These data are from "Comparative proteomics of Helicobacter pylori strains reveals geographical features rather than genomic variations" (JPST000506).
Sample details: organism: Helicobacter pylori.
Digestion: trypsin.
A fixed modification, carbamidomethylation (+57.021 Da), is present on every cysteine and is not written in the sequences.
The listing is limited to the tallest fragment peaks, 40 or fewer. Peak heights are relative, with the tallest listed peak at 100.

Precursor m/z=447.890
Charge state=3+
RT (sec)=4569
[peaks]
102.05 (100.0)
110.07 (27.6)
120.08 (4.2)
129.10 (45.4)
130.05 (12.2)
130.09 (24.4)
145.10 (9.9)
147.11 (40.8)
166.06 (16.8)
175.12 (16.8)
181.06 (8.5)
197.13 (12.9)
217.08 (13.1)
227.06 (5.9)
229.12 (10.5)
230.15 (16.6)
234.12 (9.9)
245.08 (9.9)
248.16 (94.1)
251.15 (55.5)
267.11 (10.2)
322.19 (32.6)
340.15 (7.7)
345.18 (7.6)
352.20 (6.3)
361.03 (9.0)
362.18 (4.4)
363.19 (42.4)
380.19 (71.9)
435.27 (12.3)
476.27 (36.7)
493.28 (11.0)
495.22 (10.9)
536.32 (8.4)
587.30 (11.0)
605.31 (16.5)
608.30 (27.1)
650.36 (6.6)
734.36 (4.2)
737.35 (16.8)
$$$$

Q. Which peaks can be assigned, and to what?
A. y1 at 147.11, y2 at 248.16, y3 at 363.19, y4 at 476.27, y5 at 605.31, y6 at 734.36, b2 at 251.15, b3 at 380.19, b4 at 493.28, b5 at 608.30, b6 at 737.35, y1-H2O at 129.10, y1-NH3 at 130.09, y2-H2O at 230.15, y3-H2O at 345.18, y5-H2O at 587.30, b3-H2O at 362.18, a3 at 352.20, int DT at 217.08, int DE-H2O at 227.06, int ID at 229.12, int DE at 245.08, int HE at 267.11, int HEID at 495.22, imm. E at 102.05, imm. H at 110.07

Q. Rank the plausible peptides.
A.
  IHEIDEELDTK: 0.99

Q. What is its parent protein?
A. Oligoendopeptidase F, plasmid (pepF1, A0AAD1DBB7, Helicobacter pylori), residues 446 to 456; number of other genes with the same peptide: 15.

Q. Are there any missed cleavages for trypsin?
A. There are none.